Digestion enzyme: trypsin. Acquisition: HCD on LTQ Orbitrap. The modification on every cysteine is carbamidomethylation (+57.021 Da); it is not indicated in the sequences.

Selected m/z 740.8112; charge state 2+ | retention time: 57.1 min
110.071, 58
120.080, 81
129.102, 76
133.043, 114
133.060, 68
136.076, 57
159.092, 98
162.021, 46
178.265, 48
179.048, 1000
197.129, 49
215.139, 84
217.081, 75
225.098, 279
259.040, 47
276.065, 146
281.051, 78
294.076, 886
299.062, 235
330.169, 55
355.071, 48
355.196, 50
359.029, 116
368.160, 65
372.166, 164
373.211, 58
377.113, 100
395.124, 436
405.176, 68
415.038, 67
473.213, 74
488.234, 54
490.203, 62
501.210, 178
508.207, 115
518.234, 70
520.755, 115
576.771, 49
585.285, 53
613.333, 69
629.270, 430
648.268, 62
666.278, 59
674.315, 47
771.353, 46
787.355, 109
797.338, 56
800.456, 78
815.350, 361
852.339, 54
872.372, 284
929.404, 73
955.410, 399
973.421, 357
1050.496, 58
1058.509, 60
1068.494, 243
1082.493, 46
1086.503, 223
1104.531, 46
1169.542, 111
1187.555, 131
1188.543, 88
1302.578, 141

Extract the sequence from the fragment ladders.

Precursor (2+) at m/z 740.8112: neutral mass 1479.608 Da.

y series read C-terminus first; origin at water plus a proton (19.018):
y1 179.048: +160.030 = C(+57.02)
y2 294.076: +115.028 = D
y3 395.124: +101.048 = T
y4 508.207: +113.083 = L/I
y6 666.278: +158.071 = a gap (could be A + S, or G + T, in either order)
MH+ exceeds the last y ion by 814.34, corresponding to a gap, not read here

b ions in order from the N-terminus, measured from a proton (1.007):
b2 225.098: +224.091 = a gap (could be H + S, in either order)
b3 372.166: +147.068 = F
b4 501.210: +129.044 = E
b5 629.270: +128.060 = Q
b6 815.350: +186.080 = W
b7 872.372: +57.022 = G
b8 973.421: +101.049 = T
b9 1086.503: +113.082 = L/I
b10 1187.555: +101.052 = T
b11 1302.578: +115.023 = D
From the end of the b ladder to the whole peptide (MH+, less water): 160.03 = C(+57.02)

Putting the steps together: <224.091>FEQWGTLTDC. This is not a full sequence. Each L may be isoleucine.

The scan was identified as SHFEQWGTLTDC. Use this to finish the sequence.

SH accounts for the 224.091 gap (calc. 224.091).
The peptide's calculated mass is 1479.609 Da.

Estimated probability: 0.99
Assigned peaks: y1+ at 179.048, y2+ at 294.076, y3+ at 395.124, y4+ at 508.207, y6+ at 666.278, b2+ at 225.098, b3+ at 372.166, b4+ at 501.210, b5+ at 629.270, b6+ at 815.350, b7+ at 872.372, b8+ at 973.421, b9+ at 1086.503, b10+ at 1187.555, b11+ at 1302.578, y2-H2O+ at 276.065, y3-H2O+ at 377.113, y4-H2O+ at 490.203, y6-H2O+ at 648.268, b6-H2O+ at 797.338, b8-H2O+ at 955.410, b9-H2O+ at 1068.494, b10-H2O+ at 1169.542, a4+ at 473.213, a6+ at 787.355, a9+ at 1058.509, int. TL-H2O at 197.129, int. TL at 215.139, int. TD at 217.081, int. LTD at 330.169, int. GTLT at 373.211, int. FEQ at 405.176, imm. H at 110.071, imm. F at 120.080, imm. C(cam) at 133.043, imm. W at 159.092